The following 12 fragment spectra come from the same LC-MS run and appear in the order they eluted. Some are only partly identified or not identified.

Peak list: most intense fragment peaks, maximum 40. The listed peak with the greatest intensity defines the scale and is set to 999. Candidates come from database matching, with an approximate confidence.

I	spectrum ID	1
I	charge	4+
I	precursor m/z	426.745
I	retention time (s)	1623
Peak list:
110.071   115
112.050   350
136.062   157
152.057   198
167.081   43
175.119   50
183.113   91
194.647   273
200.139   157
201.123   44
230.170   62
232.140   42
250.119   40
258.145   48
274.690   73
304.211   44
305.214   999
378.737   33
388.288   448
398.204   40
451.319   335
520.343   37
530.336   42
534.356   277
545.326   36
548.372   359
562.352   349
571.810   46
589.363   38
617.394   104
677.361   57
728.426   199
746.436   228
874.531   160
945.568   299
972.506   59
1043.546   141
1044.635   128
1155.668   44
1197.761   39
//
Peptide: [TMTpro]-SAVTT[Phospho]VVNPK[TMTpro] 65%; alternatively [TMTpro]-SAVT[Phospho]TVVNPK[TMTpro] 20%
Positional isomers that this scan does not fully resolve.
Fragment ions, assuming the first: y_2++ at 274.690, whole tag at 305.214, y_1 at 451.319, a_3 at 534.356, y_2 at 548.372, b_3 at 562.352, y_7++ at 571.810, b_5-H3PO4 at 746.436, y_7-H3PO4 at 1044.635, b_9-H3PO4 at 1155.668

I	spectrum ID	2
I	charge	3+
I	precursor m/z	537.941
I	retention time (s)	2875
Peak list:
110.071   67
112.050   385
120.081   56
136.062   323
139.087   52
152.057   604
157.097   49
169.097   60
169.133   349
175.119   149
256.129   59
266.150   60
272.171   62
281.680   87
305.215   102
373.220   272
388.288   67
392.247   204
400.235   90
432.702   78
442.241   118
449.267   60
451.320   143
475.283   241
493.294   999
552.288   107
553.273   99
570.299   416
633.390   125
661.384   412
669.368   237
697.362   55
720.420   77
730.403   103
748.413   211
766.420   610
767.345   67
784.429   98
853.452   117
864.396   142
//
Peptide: [TMTpro]-STPASPVQS[Phospho]PTR 98%
Share of listed intensity explained: 63%
Bonds covered: 7 of 11
Fragment ions: int(PA) at 169.097, y_1 at 175.119, int(PAS) at 256.129, whole tag at 305.215, y_3 at 373.220, b_1 at 392.247, y_7++ at 432.702, y_4-H3PO4 at 442.241, b_2-H2O at 475.283, b_2 at 493.294, y_5-H3PO4 at 570.299, a_4 at 633.390, b_4 at 661.384, y_6-H3PO4 at 669.368, a_5 at 720.420, b_5-H2O at 730.403, b_5 at 748.413, y_7-H3PO4 at 766.420, y_6 at 767.345, y_8-H3PO4 at 853.452, y_7 at 864.396

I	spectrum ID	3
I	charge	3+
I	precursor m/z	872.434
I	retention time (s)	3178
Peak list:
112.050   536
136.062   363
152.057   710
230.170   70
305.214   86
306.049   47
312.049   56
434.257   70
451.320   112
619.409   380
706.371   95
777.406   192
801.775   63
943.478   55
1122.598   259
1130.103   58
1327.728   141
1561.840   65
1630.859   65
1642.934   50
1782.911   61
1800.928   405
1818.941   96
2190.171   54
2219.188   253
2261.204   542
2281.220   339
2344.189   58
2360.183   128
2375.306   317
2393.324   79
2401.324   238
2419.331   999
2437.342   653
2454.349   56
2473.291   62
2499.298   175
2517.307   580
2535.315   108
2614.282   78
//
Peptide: [TMTpro]-ENSAAPSPIRPHS[Phospho]TS[Phospho]PAK[TMTpro] 65%; alternatively [TMTpro]-ENSAAPSPIRPHST[Phospho]S[Phospho]PAK[TMTpro] 20%; alternatively [TMTpro]-ENSAAPSPIRPHS[Phospho]T[Phospho]SPAK[TMTpro] 5%
Positional isomers that this scan does not fully resolve.
Fragment ions, assuming the first: whole tag at 305.214, b_1 at 434.257, y_1 at 451.320, y_3 at 619.409, b_4 at 706.371, b_5 at 777.406, b_7-H2O at 943.478, b_10 at 1327.728, b_12 at 1561.840, b_13-H3PO4 at 1630.859

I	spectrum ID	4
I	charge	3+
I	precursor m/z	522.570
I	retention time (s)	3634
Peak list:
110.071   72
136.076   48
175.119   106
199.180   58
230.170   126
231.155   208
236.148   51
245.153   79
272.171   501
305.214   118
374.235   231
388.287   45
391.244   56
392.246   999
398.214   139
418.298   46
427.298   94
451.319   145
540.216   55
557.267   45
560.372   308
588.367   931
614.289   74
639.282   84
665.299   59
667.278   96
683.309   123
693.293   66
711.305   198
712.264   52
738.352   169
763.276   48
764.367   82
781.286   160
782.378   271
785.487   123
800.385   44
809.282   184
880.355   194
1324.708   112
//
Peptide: [TMTpro]-SPVVS[Phospho]GDTS[Phospho]PR 95%; alternatively [TMTpro]-SPVVS[Phospho]GDT[Phospho]SPR 5%
Positional isomers that this scan does not fully resolve.
Share of listed intensity explained: 54%
Bonds covered: 6 of 10
Fragment ions, assuming the first: y_1 at 175.119, y_2 at 272.171, whole tag at 305.214, b_1 at 392.246, y_4 at 540.216, y_5-H3PO4 at 557.267, a_3 at 560.372, b_3 at 588.367, y_6-H3PO4 at 614.289, y_6 at 712.264, y_7-H3PO4 at 781.286, y_8-H3PO4 at 880.355

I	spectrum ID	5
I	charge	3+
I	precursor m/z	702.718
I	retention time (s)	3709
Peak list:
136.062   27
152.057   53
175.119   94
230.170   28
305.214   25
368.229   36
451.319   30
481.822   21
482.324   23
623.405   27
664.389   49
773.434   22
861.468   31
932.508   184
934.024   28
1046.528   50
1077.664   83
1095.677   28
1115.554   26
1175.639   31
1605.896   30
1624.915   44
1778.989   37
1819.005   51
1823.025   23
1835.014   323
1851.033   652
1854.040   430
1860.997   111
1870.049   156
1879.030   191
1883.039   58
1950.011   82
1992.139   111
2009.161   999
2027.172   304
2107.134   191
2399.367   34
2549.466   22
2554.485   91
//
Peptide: [TMTpro]-RK[TMTpro]S[Phospho]DASAVMSPLR 90%
Share of listed intensity explained: 9%
Bonds covered: 4 of 12
Fragment ions: y_1 at 175.119, whole tag at 305.214, y_3-NH3 at 368.229, b_3-H3PO4++ at 481.822, b_3-H3PO4++ M+1 at 482.324, y_7 at 773.434, y_10 at 1046.528, b_4-H3PO4 at 1077.664, y_11-H3PO4 at 1115.554, b_4 at 1175.639

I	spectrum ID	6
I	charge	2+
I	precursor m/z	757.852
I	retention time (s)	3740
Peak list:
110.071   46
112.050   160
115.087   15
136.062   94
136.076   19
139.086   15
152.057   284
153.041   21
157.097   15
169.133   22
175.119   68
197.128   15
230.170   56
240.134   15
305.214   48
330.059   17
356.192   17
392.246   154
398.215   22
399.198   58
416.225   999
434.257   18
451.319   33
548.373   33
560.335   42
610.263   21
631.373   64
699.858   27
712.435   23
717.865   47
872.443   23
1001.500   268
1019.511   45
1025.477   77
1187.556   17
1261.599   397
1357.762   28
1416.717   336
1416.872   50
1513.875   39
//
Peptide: [TMTpro]-SPAAWS[Phospho]DPGSR 99%
Share of listed intensity explained: 48%
Bonds covered: 5 of 10
Fragment ions: y_1 at 175.119, int(PAA) at 240.134, whole tag at 305.214, b_1 at 392.246, y_4-H2O at 398.215, y_4-NH3 at 399.198, y_4 at 416.225, b_3 at 560.335, b_4 at 631.373, b_7-H3PO4 at 1001.500, y_10-H3PO4 at 1025.477

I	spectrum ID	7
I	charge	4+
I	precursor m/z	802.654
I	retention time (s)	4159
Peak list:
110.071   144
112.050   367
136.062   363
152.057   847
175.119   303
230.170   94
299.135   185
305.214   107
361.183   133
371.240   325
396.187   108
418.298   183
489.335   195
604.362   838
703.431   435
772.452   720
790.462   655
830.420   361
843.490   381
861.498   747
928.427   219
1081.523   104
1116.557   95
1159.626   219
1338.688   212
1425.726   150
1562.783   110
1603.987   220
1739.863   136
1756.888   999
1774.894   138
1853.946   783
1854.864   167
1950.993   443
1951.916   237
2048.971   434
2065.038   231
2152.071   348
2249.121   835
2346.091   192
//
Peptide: [TMTpro]-LADVSAPSGGPPPPHSPYSGPPSRGS[Phospho]PVR 40%; alternatively [TMTpro]-LADVSAPSGGPPPPHSPYSGPPS[Phospho]RGSPVR 20%; alternatively [TMTpro]-LADVSAPSGGPPPPHS[Phospho]PYSGPPSRGSPVR 20%; alternatively [TMTpro]-LADVSAPSGGPPPPHSPYS[Phospho]GPPSRGSPVR 20%
Positional isomers that this scan does not fully resolve.
Fragment ions, assuming the first: immonium H at 110.071, y_1 at 175.119, int(PSGG) at 299.135, whole tag at 305.214, y_3 at 371.240, int(PSGGP) at 396.187, b_1 at 418.298, b_2 at 489.335, b_3 at 604.362, b_4 at 703.431, b_5-H2O at 772.452, b_5 at 790.462, y_16-H3PO4++ at 830.420, b_6-H2O at 843.490, b_6 at 861.498, b_10 at 1159.626, y_13-H3PO4 at 1338.688, y_14-H3PO4 at 1425.726, y_15-H3PO4 at 1562.783, y_17-H3PO4 at 1756.888, y_18-H3PO4 at 1853.946, y_17 at 1854.864, y_19-H3PO4 at 1950.993, y_18 at 1951.916, y_19 at 2048.971, y_21-H3PO4 at 2065.038, y_22-H3PO4 at 2152.071, y_23-H3PO4 at 2249.121

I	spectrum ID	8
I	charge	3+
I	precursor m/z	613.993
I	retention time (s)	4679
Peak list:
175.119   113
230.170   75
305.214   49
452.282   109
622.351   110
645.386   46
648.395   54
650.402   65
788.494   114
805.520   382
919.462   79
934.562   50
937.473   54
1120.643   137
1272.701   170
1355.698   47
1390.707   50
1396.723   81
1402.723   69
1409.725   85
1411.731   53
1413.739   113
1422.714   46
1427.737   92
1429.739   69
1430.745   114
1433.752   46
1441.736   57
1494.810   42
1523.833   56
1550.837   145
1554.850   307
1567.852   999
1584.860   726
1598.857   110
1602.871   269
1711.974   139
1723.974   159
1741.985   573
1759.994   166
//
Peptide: [TMTpro]-FS[Phospho]TWEPTK[TMTpro]R 55%; alternatively [TMTpro]-FST[Phospho]WEPTK[TMTpro]R 45%
Positional isomers that this scan does not fully resolve.
Fragment ions, assuming the first: y_1 at 175.119, whole tag at 305.214, b_1 at 452.282, b_3-H3PO4 at 622.351, y_4-NH3 at 788.494, y_4 at 805.520, y_5 at 934.562, b_5-H3PO4 at 937.473, y_6 at 1120.643

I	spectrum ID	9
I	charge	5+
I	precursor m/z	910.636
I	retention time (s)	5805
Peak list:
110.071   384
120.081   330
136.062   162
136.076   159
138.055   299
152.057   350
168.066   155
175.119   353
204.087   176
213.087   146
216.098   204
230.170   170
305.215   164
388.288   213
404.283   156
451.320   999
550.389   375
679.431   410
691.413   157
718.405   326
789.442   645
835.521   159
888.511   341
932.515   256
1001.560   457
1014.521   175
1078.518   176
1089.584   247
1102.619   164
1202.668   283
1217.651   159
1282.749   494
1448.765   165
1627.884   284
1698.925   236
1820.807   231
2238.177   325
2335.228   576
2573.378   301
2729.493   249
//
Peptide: [TMTpro]-VQGEAVSNIQENTQT[Phospho]PTVQEESEEEEVDETGVEVK[TMTpro] 30%; alternatively [TMTpro]-VQGEAVSNIQENTQTPTVQEESEEEEVDET[Phospho]GVEVK[TMTpro] 25%; alternatively [TMTpro]-VQGEAVSNIQENTQTPTVQEES[Phospho]EEEEVDETGVEVK[TMTpro] 15%; alternatively [TMTpro]-VQGEAVSNIQENT[Phospho]QTPTVQEESEEEEVDETGVEVK[TMTpro] 10%; alternatively other 20%
Positional isomers that this scan does not fully resolve.
Fragment ions, assuming the first: whole tag at 305.215, b_1 at 404.283, y_1 at 451.320, y_2 at 550.389, y_3 at 679.431, b_4 at 718.405, b_5 at 789.442, y_5 at 835.521, b_6 at 888.511, b_8 at 1089.584, b_9 at 1202.668

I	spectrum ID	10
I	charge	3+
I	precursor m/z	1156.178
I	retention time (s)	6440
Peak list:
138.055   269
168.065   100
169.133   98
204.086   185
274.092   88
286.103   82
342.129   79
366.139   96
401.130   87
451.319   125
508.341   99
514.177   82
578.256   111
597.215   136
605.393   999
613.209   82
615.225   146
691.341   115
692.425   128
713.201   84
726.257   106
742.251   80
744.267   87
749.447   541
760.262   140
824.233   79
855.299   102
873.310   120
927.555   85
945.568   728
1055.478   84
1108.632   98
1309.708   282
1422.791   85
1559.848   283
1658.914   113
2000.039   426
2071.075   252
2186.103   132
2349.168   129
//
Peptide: [Acetyl]-ASES[Phospho]DTEEFYDAPEDVHLGGSYPVGSPGK[TMTpro] 60%; alternatively [Acetyl]-AS[Phospho]ESDTEEFYDAPEDVHLGGSYPVGSPGK[TMTpro] 30%; alternatively [Acetyl]-ASESDT[Phospho]EEFYDAPEDVHLGGSYPVGSPGK[TMTpro] 5%
Positional isomers that this scan does not fully resolve.
Fragment ions, assuming the first: int(PED) at 342.129, y_1 at 451.319, y_2 at 508.341, b_5-H3PO4 at 514.177, int(PEDVH) at 578.256, y_3 at 605.393, b_6-H3PO4 at 615.225, int(PEDVHL) at 691.341, y_4 at 692.425, b_6 at 713.201, b_7-H3PO4 at 744.267, y_5 at 749.447, b_7-H2O at 824.233, b_8-H3PO4 at 873.310, y_7-H2O at 927.555, y_7 at 945.568, y_8 at 1108.632, y_11 at 1309.708, y_12 at 1422.791, y_13 at 1559.848, y_14 at 1658.914, y_17 at 2000.039, y_18 at 2071.075, y_19 at 2186.103, y_20 at 2349.168

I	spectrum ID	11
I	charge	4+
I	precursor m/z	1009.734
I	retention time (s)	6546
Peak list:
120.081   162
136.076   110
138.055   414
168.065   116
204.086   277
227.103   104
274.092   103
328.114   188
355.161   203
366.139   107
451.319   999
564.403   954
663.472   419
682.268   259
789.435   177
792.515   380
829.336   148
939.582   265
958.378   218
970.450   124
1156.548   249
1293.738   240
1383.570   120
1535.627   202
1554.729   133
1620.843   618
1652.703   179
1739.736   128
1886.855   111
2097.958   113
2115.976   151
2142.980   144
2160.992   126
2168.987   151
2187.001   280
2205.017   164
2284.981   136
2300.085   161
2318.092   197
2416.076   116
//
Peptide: [TMTpro]-RC[Carbamidomethyl]S[Phospho]VTS[Phospho]VESTVSSGTQTAIPDDPEQFEVIK[TMTpro] 45%; alternatively [TMTpro]-RC[Carbamidomethyl]S[Phospho]VT[Phospho]SVESTVSSGTQTAIPDDPEQFEVIK[TMTpro] 30%; alternatively other 25%
Positional isomers that this scan does not fully resolve.
Fragment ions, assuming the first: immonium F at 120.081, int(PE) at 227.103, int(PDD) at 328.114, int(PEQ) at 355.161, y_1 at 451.319, y_2 at 564.403, y_3 at 663.472, int(PDDPEQ) at 682.268, b_4-H3PO4 at 789.435, y_4 at 792.515, y_5 at 939.582, b_5-H2O at 970.450, b_7-H3PO4 at 1156.548, y_8 at 1293.738, b_8 at 1383.570, y_11 at 1620.843, b_11-H2O at 1652.703, b_12-H2O at 1739.736, b_18-H3PO4 at 2205.017, b_18-H2O at 2284.981, b_19-H3PO4 at 2318.092, b_19 at 2416.076

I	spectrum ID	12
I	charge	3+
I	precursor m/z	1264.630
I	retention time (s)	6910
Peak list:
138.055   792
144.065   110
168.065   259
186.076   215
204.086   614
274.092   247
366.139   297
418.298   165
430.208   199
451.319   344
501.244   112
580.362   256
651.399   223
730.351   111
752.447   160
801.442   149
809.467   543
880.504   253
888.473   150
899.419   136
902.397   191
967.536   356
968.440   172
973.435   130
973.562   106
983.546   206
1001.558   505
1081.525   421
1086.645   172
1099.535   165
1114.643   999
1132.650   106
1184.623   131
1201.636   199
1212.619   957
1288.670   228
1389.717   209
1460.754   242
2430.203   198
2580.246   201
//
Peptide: [TMTpro]-LGGS[Phospho]AESLIPGFQATQGDAFATSSFSAGTAEK[TMTpro] 99%
Share of listed intensity explained: 67%
Bonds covered: 15 of 31
Fragment ions: b_1 at 418.298, int(PGFQ) at 430.208, y_1 at 451.319, int(PGFQA) at 501.244, y_2 at 580.362, y_3 at 651.399, y_4 at 752.447, b_6-H3PO4 at 801.442, y_5 at 809.467, y_6 at 880.504, b_7-H3PO4 at 888.473, b_6 at 899.419, y_7 at 967.536, b_7-H2O at 968.440, b_8-H3PO4 at 1001.558, b_8-H2O at 1081.525, b_8 at 1099.535, b_9-H3PO4 at 1114.643, a_9 at 1184.623, y_9 at 1201.636, b_9 at 1212.619, y_10 at 1288.670, y_11 at 1389.717, y_12 at 1460.754, y_23 at 2580.246

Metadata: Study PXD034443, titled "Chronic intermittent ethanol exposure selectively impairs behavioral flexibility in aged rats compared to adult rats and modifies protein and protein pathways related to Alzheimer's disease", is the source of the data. Origin (species): Rattus norvegicus. The proteins were cleaved with trypsin. Instrument: Q Exactive HF.